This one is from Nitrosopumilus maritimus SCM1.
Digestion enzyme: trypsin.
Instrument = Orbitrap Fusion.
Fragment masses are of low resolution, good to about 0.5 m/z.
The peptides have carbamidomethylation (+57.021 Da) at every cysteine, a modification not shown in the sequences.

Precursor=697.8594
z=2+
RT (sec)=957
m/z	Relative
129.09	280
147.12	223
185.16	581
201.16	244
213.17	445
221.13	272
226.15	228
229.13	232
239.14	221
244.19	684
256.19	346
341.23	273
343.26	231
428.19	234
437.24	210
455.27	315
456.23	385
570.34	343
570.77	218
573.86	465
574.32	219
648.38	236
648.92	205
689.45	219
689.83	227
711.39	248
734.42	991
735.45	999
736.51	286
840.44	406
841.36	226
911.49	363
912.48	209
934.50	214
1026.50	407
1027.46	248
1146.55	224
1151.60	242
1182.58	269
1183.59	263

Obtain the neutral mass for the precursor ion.
1393.704 Da; that is (m/z − 1.00728) times 2.

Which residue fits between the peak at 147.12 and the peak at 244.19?
The residue matching the gap of 97.07 is proline (P), residue mass 97.05.

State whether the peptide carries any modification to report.
No modification to report.

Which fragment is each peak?
147.12 (y1 +K), 244.19 (y2 +P), 911.49 (y7), 456.23 (y7 2+), 1026.50 (y8 +D), 570.34 (y9 2+ +L), 648.38 (y11 2+ +GV), 256.19 (b3 +VGV), 1151.60 (b10), 226.15 (y2-H2O), 239.14 (b3-NH3), 341.23 (a4), 129.09 (a2 or y1-H2O), 689.83 (precursor-NH3 2+), 912.48 (y7 isotope), 1027.46 (y8 isotope)

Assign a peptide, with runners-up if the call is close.
VGVLDHELCQPK
Conf.: 99%

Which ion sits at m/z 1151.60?
The peak at m/z 1151.60 is the ion b10, which here means the first 10 residues (VGVLDHELCQ), charge 1+.

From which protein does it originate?
ABC transporter related (Nmar_0295, A9A407), residues 5 to 16.

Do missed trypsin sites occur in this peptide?
Zero.

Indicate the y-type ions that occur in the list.
y1, y2, y7, y8, y9 and y11.